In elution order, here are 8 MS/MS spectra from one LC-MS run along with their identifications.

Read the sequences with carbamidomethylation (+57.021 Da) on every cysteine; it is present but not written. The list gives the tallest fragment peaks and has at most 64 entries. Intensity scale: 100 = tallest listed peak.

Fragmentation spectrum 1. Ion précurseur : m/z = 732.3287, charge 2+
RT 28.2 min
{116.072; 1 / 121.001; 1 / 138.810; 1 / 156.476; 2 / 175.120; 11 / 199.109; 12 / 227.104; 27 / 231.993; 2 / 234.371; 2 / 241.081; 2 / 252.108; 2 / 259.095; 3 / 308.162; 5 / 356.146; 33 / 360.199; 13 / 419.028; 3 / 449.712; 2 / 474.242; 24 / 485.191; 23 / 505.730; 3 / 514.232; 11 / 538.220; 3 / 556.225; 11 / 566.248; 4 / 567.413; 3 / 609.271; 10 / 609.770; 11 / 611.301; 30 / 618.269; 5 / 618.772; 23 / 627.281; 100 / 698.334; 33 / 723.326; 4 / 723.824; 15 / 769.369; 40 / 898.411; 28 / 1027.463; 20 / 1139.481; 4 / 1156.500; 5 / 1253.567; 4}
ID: (-17.03)-QVPEEEASHNGQR
Assignment confidence: confident
Other contenders: none in contention
Calculated mass: 1462.6437 Da
Explained intensity: 92%
Explained peaks:
- y1, 175.120
- internal PE-CO, 199.109
- internal PE, 227.104
- internal EE-H2O, 241.081
- internal HN, 252.108
- internal EE, 259.095
- b3, 308.162
- internal PEE, 356.146
- y3, 360.199
- y8^2+, 449.712
- y4, 474.242
- internal PEEE, 485.191
- y9^2+, 514.232
- internal PEEEA, 556.225
- b5, 566.248
- y5, 611.301
- y11-H2O^2+, 618.269
- y11-NH3^2+, 618.772
- y11^2+, 627.281
- y6, 698.334
- precursor-H2O^2+, 723.326
- precursor-NH3^2+, 723.824
- y7, 769.369
- y8, 898.411
- y9, 1027.463
- y10-NH3, 1139.481
- y10, 1156.500
- y11, 1253.567

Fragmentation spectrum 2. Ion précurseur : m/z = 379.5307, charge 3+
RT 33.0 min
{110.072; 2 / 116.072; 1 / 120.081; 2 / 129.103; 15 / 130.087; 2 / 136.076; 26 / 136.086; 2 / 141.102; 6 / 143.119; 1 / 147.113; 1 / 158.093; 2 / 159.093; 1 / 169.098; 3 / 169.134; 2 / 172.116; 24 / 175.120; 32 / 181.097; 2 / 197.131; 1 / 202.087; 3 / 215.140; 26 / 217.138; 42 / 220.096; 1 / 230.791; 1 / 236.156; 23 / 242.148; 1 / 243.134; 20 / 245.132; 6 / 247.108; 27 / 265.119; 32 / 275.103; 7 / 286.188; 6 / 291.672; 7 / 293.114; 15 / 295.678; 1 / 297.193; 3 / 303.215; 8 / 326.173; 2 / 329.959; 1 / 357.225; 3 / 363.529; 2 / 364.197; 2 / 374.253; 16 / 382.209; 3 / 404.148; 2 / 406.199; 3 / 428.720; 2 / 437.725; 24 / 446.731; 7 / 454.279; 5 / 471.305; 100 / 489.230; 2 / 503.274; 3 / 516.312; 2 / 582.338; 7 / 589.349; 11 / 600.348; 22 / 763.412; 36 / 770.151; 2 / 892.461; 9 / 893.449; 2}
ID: MLEYEPAKR
Assignment confidence: confident
Other contenders: none in contention
Calculated mass: 1135.5696 Da
Explained intensity: 81%
Explained peaks:
- Y immonium, 136.076
- internal PA-CO, 141.102
- y1-NH3, 158.093
- internal PA, 169.098
- y1, 175.120
- internal LE-CO, 215.140
- a2, 217.138
- y4^2+, 236.156
- internal LE, 243.134
- b2, 245.132
- internal EY-CO, 265.119
- internal EY-H2O, 275.103
- y2-NH3, 286.188
- y5-H2O^2+, 291.672
- internal EY, 293.114
- internal PAK, 297.193
- y2, 303.215
- y3-NH3, 357.225
- y3, 374.253
- y6^2+, 382.209
- internal LEY, 406.199
- y7-H2O^2+, 437.725
- y7^2+, 446.731
- y4-NH3, 454.279
- y4, 471.305
- y8^2+, 503.274
- y5-H2O, 582.338
- y5, 600.348
- y6, 763.412
- y7, 892.461

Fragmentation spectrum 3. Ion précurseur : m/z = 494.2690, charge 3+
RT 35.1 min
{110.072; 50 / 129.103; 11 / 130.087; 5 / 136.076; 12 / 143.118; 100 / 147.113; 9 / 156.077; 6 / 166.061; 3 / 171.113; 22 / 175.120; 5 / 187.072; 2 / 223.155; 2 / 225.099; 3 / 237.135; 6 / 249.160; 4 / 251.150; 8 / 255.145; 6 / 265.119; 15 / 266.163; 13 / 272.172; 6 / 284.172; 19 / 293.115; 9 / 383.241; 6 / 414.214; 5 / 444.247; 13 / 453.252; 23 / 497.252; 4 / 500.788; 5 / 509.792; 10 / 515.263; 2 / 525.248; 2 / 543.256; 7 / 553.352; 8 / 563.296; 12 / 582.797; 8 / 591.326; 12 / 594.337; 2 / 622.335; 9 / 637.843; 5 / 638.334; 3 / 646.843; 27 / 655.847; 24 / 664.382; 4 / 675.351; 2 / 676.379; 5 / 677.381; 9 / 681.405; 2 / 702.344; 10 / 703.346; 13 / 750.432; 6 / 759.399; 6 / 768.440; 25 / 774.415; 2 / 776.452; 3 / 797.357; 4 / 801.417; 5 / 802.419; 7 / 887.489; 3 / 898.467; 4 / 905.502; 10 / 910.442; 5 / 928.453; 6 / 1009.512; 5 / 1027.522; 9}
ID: GLEYLHSQGIVHK
Assignment confidence: confident
Other contenders: none in contention
Calculated mass: 1479.7834 Da
Explained intensity: 75%
Explained peaks:
- H immonium, 110.072
- y1-H2O, 129.103
- y1-NH3, 130.087
- Y immonium, 136.076
- a2, 143.118
- y1, 147.113
- b2, 171.113
- internal LH-CO, 223.155
- internal HS, 225.099
- internal VH, 237.135
- internal LH, 251.150
- internal EY-CO, 265.119
- y2-H2O, 266.163
- y2, 284.172
- internal EY, 293.115
- y3, 383.241
- internal YLH, 414.214
- y8-H2O^2+, 444.247
- y8^2+, 453.252
- y9-H2O^2+, 500.788
- y9^2+, 509.792
- internal EYLH, 543.256
- y5, 553.352
- y10^2+, 591.326
- y11-H2O^2+, 646.843
- y11^2+, 655.847
- y6-NH3, 664.382
- y6, 681.405
- y7-H2O, 750.432
- y7, 768.440
- y8-H2O, 887.489
- y8, 905.502
- b8-H2O, 910.442
- b8, 928.453
Another precursor seems to contribute: RIDSTEVIYQPR/3 at m/z 492.93, with y1 175.120, y2 272.172, y4 563.296, y5 676.379, b6 702.344, b7 801.417

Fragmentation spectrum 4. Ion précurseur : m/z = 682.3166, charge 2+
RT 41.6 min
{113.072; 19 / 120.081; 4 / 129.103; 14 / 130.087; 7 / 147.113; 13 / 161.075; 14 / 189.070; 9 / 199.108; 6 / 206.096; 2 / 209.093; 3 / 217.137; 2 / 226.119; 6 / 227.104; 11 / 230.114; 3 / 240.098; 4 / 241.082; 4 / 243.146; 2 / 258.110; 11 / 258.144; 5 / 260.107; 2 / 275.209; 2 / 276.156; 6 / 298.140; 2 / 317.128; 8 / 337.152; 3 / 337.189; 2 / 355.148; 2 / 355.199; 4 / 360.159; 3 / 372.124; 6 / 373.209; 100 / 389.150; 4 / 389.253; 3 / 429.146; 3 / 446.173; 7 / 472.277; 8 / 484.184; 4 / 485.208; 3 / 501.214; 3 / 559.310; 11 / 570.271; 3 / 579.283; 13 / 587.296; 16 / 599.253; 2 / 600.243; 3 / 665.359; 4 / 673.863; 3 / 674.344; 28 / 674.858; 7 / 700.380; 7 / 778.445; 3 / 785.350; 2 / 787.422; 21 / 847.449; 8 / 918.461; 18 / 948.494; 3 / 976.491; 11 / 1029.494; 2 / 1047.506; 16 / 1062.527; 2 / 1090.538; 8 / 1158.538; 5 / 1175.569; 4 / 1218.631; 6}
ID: GMQEMLDSVPEK
Assignment confidence: confident
Other contenders: none in contention
Calculated mass: 1362.6159 Da
Explained intensity: 70%
Explained peaks:
- y1-H2O, 129.103
- y1-NH3, 130.087
- y1, 147.113
- a2, 161.075
- b2, 189.070
- internal PE-CO, 199.108
- internal PE-H2O, 209.093
- internal PE, 227.104
- internal QE-CO, 230.114
- internal QE-H2O, 240.098
- internal QE, 258.110
- y2-H2O, 258.144
- internal MQ, 260.107
- y2, 276.156
- b3, 317.128
- y3-H2O, 355.199
- internal MLD, 360.159
- y3, 373.209
- internal MQE, 389.150
- b4-NH3, 429.146
- b4, 446.173
- y4, 472.277
- y5, 559.310
- y10-H2O^2+, 579.283
- y6, 674.344
- y7, 787.422
- y8, 918.461
- y9-H2O, 1029.494
- y9, 1047.506
- y10-NH3, 1158.538
- y10, 1175.569

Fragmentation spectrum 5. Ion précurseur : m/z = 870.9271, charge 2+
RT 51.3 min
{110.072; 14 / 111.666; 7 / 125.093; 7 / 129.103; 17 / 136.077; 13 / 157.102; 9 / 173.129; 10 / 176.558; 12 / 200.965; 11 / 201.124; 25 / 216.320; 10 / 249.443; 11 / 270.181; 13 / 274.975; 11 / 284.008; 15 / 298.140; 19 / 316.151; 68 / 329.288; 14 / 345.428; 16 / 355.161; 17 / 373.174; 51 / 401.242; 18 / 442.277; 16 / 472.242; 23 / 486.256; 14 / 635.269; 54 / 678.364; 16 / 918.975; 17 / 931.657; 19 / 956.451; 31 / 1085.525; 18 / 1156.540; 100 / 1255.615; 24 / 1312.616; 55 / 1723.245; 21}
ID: ISDLGVAEALHPFAADD
Assignment confidence: probable
Other contenders: none in contention
Calculated mass: 1739.8366 Da
Explained intensity: 60%
Explained peaks:
- H immonium, 110.072
- a2, 173.129
- b2, 201.124
- internal LGV, 270.181
- b3-H2O, 298.140
- b3, 316.151
- internal SDLG, 373.174
- b5, 486.256
- y6, 635.269
- y9, 956.451
- y11, 1156.540
- y12, 1255.615
- y13, 1312.616

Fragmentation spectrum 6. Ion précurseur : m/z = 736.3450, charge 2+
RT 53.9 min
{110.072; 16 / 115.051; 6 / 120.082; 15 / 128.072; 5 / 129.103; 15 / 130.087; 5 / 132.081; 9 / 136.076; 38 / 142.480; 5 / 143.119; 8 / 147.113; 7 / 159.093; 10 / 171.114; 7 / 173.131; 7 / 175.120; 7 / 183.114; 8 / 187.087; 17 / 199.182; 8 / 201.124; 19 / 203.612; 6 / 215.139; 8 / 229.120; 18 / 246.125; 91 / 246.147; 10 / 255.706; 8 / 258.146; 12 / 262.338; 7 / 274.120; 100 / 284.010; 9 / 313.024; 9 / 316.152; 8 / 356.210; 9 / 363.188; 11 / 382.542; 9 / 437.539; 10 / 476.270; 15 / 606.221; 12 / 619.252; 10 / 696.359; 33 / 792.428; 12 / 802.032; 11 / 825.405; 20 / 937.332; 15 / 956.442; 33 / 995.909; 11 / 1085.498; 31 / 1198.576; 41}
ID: SWLEMEYGLSEK
Assignment confidence: confident
Other contenders: none in contention
Calculated mass: 1470.6701 Da
Explained intensity: 66%
Explained peaks:
- y1-H2O, 129.103
- y1-NH3, 130.087
- Y immonium, 136.076
- internal GL-CO, 143.119
- y1, 147.113
- W immonium, 159.093
- internal GL, 171.114
- internal LS-CO, 173.131
- internal LS-H2O, 183.114
- internal LS, 201.124
- a2, 246.125
- y2-H2O, 258.146
- b2, 274.120
- y3, 363.188
- y4, 476.270
- y6, 696.359
- y7, 825.405
- y8, 956.442
- y9, 1085.498
- y10, 1198.576

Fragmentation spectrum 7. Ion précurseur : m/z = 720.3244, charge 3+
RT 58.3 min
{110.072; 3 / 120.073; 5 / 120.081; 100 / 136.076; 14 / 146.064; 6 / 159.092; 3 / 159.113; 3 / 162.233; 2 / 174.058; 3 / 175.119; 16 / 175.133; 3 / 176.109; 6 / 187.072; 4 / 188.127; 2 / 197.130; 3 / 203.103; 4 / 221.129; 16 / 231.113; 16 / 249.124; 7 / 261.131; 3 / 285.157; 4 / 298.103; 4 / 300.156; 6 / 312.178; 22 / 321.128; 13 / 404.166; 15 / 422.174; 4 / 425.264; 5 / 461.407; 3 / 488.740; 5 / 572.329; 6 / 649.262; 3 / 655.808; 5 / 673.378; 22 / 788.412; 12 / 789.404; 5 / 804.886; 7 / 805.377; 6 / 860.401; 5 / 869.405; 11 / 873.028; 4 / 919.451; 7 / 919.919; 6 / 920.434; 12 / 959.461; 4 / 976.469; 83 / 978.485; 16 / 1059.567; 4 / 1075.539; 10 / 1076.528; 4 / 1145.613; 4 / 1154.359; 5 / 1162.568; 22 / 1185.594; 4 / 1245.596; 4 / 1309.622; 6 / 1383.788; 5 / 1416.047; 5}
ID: (+42.01)-MFTEGELM(+15.99)SVGMDTFIHR
Assignment confidence: confident
Other contenders: none in contention
Calculated mass: 2157.9533 Da
Explained intensity: 75%
Explained peaks:
- H immonium, 110.072
- F immonium, 120.081
- a1, 146.064
- b1, 174.058
- y1, 175.119
- internal EG, 187.072
- internal FT-CO, 221.129
- internal FT-H2O, 231.113
- internal FT, 249.124
- internal GEL, 300.156
- y2, 312.178
- b2, 321.128
- b3-H2O, 404.166
- b3, 422.174
- y3, 425.264
- y8^2+, 488.740
- y4, 572.329
- y5, 673.378
- y6, 788.412
- y14^2+, 804.886
- y15-H2O^2+, 860.401
- y15^2+, 869.405
- y7, 919.451
- y16^2+, 919.919
- y8, 976.469
- y9, 1075.539
- y10, 1162.568
- y11, 1309.622

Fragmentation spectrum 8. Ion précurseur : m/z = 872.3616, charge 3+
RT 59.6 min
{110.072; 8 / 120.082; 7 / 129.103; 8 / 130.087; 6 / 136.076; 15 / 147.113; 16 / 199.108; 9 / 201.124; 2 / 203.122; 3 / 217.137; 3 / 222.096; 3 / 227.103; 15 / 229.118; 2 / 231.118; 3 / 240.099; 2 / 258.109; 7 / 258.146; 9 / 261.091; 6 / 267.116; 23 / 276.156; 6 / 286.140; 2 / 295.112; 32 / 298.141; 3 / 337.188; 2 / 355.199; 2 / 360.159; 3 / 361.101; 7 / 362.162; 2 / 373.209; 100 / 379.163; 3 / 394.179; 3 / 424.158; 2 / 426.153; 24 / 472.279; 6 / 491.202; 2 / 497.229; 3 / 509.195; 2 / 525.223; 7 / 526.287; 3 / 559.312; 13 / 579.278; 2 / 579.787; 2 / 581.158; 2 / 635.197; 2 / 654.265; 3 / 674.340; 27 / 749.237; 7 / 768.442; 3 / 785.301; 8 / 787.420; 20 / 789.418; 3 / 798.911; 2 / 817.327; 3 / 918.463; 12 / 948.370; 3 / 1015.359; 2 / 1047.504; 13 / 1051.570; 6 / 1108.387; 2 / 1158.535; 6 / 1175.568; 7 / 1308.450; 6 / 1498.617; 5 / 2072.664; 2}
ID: YMVMEYCVCGM(+15.99)QEMLDSVPEK
Assignment confidence: confident
Other contenders: none in contention
Calculated mass: 2614.0592 Da
Explained intensity: 76%
Explained peaks:
- y1-H2O, 129.103
- y1-NH3, 130.087
- Y immonium, 136.076
- y1, 147.113
- internal PE-CO, 199.108
- internal LD-CO, 201.124
- internal MV-CO, 203.122
- internal PE, 227.103
- internal LD, 229.118
- internal MV, 231.118
- internal QE-H2O, 240.099
- internal QE, 258.109
- y2-H2O, 258.146
- internal ME, 261.091
- a2, 267.116
- y2, 276.156
- b2, 295.112
- y3-H2O, 355.199
- internal VME, 360.159
- y3, 373.209
- b3, 394.179
- internal MEY, 424.158
- y4, 472.279
- internal MVME, 491.202
- a4, 497.229
- b4, 525.223
- y5, 559.312
- y10-H2O^2+, 579.278
- b5, 654.265
- y6, 674.340
- y7, 787.420
- b6, 817.327
- y8, 918.463
- y9, 1047.504
- y10-NH3, 1158.535
- y10, 1175.568

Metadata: The sample was taken from Homo sapiens. Peptides were fragmented with HCD.